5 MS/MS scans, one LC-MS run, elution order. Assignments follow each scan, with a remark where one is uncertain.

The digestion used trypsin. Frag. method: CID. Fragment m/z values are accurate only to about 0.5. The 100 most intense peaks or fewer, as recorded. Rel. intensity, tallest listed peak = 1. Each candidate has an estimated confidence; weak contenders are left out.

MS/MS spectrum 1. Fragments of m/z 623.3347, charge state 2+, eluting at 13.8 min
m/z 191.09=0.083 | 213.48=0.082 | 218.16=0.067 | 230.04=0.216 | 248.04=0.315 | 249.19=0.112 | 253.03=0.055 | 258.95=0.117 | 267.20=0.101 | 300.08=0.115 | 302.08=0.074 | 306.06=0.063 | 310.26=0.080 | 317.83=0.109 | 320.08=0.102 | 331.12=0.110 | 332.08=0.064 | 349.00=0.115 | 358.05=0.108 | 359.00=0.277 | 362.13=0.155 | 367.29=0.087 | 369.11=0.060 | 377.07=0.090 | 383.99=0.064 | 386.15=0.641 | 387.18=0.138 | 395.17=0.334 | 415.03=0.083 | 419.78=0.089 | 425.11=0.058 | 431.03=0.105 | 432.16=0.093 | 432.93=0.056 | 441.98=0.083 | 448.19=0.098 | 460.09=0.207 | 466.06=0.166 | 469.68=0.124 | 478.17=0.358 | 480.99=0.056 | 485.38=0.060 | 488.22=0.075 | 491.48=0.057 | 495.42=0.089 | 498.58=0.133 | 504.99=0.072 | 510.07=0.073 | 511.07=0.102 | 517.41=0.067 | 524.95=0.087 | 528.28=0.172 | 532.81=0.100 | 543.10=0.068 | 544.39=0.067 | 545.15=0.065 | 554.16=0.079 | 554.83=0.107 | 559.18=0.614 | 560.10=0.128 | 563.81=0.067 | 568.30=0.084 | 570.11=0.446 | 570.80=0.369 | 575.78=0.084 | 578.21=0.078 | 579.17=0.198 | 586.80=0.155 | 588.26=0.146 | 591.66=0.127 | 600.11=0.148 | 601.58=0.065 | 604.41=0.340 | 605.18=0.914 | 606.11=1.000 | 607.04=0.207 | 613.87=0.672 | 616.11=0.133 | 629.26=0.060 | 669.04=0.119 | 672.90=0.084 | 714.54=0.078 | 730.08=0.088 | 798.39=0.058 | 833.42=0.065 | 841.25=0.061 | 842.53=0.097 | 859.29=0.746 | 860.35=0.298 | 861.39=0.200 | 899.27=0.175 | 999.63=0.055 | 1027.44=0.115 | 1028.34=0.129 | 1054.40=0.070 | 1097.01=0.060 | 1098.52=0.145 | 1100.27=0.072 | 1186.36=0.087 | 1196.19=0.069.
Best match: RNSAVTTEPAAK selected as M+1 (99%)
Identified fragments:
mz,ion
218.16,y2+
253.03,b2-H2O+
358.05,b3+
369.11,y4-NH3+
386.15,y4+
387.18,y4+ M+1
510.07,b5-H2O+
511.07,b5-NH3+
528.28,b5+
613.87,parent-H2O++
616.11,y6+
629.26,b6+
798.39,y8-H2O+
841.25,b8-H2O+
859.29,b8+
860.35,b8+ M+1
1027.44,b10+
1098.52,b11+

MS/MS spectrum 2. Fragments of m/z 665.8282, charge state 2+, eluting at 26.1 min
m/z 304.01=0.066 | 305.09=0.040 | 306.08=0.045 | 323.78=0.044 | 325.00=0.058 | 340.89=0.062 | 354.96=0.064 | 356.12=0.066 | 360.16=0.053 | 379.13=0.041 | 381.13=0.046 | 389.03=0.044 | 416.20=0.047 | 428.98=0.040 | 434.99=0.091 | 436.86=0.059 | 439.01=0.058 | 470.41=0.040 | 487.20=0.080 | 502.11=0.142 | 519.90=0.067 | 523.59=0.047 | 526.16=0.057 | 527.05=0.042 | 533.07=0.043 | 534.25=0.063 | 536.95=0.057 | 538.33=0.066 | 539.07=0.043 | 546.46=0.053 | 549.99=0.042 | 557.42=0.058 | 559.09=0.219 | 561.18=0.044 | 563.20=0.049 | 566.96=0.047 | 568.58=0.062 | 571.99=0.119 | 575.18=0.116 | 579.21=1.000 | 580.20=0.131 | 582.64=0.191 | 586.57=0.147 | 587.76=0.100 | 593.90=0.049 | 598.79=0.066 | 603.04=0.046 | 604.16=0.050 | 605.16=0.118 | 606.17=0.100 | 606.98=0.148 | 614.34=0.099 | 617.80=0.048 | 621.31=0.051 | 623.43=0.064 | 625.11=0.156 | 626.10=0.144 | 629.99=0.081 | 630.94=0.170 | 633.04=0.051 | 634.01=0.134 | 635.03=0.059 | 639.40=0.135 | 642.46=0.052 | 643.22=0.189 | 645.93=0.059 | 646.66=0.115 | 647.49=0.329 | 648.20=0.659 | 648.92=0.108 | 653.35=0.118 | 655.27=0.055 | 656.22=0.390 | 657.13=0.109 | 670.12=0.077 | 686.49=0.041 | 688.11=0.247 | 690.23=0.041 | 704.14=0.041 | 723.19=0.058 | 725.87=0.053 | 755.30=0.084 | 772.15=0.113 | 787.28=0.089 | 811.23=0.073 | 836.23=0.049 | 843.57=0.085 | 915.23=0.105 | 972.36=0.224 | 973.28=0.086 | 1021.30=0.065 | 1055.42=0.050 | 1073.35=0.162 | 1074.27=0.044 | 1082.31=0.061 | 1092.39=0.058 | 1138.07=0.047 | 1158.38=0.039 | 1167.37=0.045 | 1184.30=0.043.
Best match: GTVTGQVQ[Deamidated]GPEEK (99%)
Identified fragments:
mz,ion
416.20,b5+
502.11,y4+
526.16,b6-H2O+
559.09,y5+
586.57,y11++
625.11,b7-H2O+
643.22,b7+
670.12,y6-H2O+
688.11,y6+
755.30,b8-NH3+
772.15,b8+
787.28,y7+
811.23,b9-H2O+
915.23,y8+
972.36,y9+
973.28,y9+ M+1
1073.35,y10+
1074.27,y10+ M+1
1167.37,b12-NH3+

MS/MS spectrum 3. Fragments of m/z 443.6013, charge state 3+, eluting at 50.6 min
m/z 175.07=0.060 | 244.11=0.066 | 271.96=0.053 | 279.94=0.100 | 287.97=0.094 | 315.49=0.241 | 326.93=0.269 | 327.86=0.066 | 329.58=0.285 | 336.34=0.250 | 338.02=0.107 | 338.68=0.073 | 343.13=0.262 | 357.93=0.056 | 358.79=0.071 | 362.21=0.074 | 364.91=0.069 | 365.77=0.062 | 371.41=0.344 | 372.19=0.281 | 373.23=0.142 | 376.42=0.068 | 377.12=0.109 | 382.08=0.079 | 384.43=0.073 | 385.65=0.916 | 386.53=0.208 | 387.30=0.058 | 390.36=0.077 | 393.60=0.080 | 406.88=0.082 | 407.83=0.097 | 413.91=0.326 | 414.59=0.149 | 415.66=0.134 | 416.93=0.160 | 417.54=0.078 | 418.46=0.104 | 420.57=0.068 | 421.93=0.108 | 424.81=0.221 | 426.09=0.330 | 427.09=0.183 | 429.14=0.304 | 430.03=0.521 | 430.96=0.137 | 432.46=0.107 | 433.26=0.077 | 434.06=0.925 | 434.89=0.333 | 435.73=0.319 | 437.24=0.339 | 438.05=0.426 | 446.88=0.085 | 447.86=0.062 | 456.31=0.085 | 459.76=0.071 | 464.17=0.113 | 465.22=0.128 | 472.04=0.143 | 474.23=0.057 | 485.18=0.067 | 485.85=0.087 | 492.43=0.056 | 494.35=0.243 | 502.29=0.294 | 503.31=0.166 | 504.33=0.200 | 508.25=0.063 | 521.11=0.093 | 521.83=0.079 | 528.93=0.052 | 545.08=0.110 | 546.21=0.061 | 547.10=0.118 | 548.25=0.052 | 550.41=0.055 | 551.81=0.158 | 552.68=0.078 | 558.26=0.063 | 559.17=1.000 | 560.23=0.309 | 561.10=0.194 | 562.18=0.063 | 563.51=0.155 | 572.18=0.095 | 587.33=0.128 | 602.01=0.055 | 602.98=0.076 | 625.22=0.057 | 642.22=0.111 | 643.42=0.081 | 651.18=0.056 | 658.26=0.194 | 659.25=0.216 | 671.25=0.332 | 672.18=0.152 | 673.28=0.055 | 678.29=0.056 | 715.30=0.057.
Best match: KITLSQVGDVLR (99%)
Identified fragments:
mz,ion
175.07,y1+
287.97,y2+
329.58,y6++
336.34,b6++
343.13,b3+
385.65,b7++
413.91,b8++
437.24,y8++
456.31,b4+
502.29,y4+
521.11,b10++
559.17,y5+
560.23,y5+ M+1
658.26,y6+
671.25,b6+
672.18,b6+ M+1

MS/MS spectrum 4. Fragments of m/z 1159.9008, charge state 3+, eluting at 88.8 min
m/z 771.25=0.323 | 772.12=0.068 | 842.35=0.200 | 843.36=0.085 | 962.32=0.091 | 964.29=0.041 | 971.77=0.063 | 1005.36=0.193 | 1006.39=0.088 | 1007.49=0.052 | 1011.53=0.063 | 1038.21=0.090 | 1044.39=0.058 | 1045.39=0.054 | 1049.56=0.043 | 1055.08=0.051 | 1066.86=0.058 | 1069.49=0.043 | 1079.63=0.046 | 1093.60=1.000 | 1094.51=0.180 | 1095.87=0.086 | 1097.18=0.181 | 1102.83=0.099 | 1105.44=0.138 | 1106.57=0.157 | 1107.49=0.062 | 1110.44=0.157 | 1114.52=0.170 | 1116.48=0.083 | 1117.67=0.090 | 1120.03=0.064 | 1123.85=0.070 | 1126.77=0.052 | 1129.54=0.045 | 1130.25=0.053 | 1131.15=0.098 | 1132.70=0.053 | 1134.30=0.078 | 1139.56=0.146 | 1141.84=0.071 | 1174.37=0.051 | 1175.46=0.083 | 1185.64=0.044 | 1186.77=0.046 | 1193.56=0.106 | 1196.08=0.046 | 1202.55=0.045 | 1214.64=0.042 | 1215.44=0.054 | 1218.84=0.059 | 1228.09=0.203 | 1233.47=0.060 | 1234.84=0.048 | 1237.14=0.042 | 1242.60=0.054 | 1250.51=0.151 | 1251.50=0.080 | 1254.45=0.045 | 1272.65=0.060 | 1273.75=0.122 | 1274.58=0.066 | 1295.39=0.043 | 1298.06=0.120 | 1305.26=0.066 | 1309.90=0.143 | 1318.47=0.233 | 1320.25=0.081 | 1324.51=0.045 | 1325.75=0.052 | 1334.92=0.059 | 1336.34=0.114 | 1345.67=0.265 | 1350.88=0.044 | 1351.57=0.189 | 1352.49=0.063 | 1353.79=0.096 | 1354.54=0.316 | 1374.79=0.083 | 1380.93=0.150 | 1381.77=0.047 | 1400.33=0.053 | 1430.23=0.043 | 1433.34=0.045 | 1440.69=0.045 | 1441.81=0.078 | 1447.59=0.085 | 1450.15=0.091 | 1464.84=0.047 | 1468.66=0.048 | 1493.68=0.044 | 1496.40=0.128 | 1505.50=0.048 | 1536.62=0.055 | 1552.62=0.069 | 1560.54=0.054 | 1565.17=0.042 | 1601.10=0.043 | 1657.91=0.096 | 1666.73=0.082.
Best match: MFIIDKVDGDVCSLNEFSITGSTYAPEGEVLK (99%)
Identified fragments:
mz,ion
771.25,y7+
772.12,y7+ M+1
842.35,y8+
843.36,y8+ M+1
962.32,b8+
1005.36,y9+
1006.39,y9+ M+1
1105.44,b20-H2O++
1106.57,y10+
1107.49,y10+ M+1
1116.48,b10-H2O+ or y31+++
1175.46,y11-H2O+
1193.56,y11+
1228.09,b23-H2O++
1250.51,y12+
1251.50,y12+ M+1
1318.47,b24++ or b12-H2O+
1336.34,b12+
1351.57,y13+
1352.49,y13+ M+1
1354.54,b25++
1447.59,y14-NH3+
1536.62,b14+
1666.73,b31++

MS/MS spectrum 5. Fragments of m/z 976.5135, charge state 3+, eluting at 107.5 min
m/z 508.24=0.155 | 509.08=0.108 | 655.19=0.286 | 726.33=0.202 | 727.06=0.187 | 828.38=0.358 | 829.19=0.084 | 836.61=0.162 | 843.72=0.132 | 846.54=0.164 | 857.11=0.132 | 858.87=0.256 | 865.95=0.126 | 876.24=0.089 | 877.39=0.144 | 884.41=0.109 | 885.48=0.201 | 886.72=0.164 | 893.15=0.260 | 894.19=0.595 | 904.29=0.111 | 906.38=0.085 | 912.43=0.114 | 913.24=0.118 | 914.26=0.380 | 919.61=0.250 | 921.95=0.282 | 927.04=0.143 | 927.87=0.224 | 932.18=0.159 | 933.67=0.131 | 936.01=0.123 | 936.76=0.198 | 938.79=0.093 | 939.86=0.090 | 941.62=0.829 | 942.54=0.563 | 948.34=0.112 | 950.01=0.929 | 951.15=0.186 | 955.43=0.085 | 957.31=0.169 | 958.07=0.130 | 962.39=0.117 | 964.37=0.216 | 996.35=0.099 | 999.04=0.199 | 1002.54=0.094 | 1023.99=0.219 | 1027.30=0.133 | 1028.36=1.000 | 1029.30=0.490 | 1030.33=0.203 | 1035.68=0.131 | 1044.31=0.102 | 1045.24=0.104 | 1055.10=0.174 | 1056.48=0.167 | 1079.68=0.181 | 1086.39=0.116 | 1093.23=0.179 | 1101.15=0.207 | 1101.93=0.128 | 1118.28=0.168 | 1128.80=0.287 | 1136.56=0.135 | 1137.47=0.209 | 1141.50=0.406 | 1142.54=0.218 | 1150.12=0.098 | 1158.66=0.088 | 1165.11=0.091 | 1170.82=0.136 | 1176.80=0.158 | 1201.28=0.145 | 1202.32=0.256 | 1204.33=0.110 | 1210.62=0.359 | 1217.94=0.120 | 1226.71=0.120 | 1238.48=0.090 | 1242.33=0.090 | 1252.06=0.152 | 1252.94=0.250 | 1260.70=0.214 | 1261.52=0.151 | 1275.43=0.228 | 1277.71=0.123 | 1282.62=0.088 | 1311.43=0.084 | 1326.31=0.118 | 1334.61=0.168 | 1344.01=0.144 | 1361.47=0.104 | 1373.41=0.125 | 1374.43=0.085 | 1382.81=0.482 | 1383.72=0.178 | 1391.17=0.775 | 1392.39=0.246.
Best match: IQ[Deamidated]LINNMLDKVNEM[Oxidation]IIGGGMAFTFLK (70%); or IQLINNMLDKVNEMIIGGGM[Oxidation]AFTFLK selected as M+1 (10%)
Identified fragments (best match):
mz,ion
508.24,y4+
655.19,y5+
726.33,y6+
828.38,b7+
829.19,b7+ M+1
894.19,b15++
914.26,y8+
941.62,b16-H2O++ or b8+
1028.36,y10+
1029.30,y10+ M+1
1056.48,b9+
1141.50,y11+
1142.54,y11+ M+1
1210.62,b22++
1391.17,b25++